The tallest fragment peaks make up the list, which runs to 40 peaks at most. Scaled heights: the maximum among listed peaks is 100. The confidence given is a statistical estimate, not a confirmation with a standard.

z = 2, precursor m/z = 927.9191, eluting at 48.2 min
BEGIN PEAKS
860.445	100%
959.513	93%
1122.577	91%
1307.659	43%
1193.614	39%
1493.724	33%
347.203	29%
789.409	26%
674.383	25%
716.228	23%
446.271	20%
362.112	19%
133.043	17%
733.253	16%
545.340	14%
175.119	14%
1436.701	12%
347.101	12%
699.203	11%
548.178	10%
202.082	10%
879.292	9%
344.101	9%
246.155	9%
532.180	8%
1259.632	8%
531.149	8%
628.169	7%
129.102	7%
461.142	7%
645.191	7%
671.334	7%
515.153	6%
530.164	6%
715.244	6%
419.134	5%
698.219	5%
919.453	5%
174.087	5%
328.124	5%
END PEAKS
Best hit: NSC[Carbamidomethyl]GENAYVADEVVTAR - 99%
Modifications: carbamidomethylation on C3
Calculated mass: 1853.8214 Da
Precursor error: +1.2 ppm
Share of listed intensity explained: 91%
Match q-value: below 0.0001
Measured neutral mass: 1853.824 Da
Fragment assignments: immonium C(cam) at 133.043 | a2 at 174.087 | y1 at 175.119 | b2 at 202.082 | y2 at 246.155 | b3-H2O at 344.101 | internal C[Carbamidomethyl]GE at 347.101 | y3 at 347.203 | b3 at 362.112 | b4 at 419.134 | y4 at 446.271 | internal C[Carbamidomethyl]GEN at 461.142 | b5-H2O at 530.164 | b5-NH3 at 531.149 | y5 at 545.340 | b5 at 548.178 | b6-NH3 at 645.191 | y6 at 674.383 | b7-H2O at 715.244 | b7-NH3 at 716.228 | b7 at 733.253 | y7 at 789.409 | y8 at 860.445 | b8-NH3 at 879.292 | y9 at 959.513 | y10 at 1122.577 | y11 at 1193.614 | y12 at 1307.659 | y13 at 1436.701 | y14 at 1493.724

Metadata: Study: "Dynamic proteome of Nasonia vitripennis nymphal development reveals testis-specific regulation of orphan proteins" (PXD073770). The sample was taken from Nasonia vitripennis. Proteins were cut into peptides with trypsin. The instrument in this experiment was Q Exactive HF.